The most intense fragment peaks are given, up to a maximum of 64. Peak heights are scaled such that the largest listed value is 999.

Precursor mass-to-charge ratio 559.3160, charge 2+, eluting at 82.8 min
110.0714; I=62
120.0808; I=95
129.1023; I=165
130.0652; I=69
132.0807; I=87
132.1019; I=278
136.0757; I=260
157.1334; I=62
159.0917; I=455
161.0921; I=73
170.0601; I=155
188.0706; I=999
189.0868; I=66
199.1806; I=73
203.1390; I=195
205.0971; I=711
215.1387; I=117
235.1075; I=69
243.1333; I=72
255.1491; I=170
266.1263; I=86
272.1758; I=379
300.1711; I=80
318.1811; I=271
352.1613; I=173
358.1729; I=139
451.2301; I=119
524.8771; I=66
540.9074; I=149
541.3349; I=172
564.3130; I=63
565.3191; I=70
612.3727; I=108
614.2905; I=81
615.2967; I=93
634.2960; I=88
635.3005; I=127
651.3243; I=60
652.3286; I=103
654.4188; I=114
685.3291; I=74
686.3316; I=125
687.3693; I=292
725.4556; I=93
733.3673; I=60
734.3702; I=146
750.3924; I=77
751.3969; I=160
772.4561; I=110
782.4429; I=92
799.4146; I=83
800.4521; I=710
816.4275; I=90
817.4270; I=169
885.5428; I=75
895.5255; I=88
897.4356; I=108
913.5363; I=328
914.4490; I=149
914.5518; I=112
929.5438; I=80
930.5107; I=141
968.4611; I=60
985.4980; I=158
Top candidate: TSAKEGLLLW (very likely)
Elemental formula: C52H84N12O15 | Theoretical neutral mass: 1116.6179 Da | Explained intensity: 33% | Bonds covered: 4 of 9 | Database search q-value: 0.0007 | Residues the ladder does not order: T1-S2, A3-L7
Annotated peaks:
mz,ion
159.0917,W immonium
161.0921,a2+
189.0868,b2+
205.0971,y1+
300.1711,y2-H2O+
318.1811,y2+
687.3693,b7+
772.4561,a8+
782.4429,b8-H2O+
800.4521,b8+
885.5428,a9+
895.5255,b9-H2O+
913.5363,b9+
929.5438,y8+

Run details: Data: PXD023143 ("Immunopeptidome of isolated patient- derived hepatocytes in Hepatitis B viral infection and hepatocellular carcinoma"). The biological source of the sample is Homo sapiens. Sample conditions: extract: HLA-I bound peptides (immunoprecipitation). No digest: the peptides were measured without adding a protease. Instrument used: Orbitrap Fusion Lumos. Fragmentation used: HCD.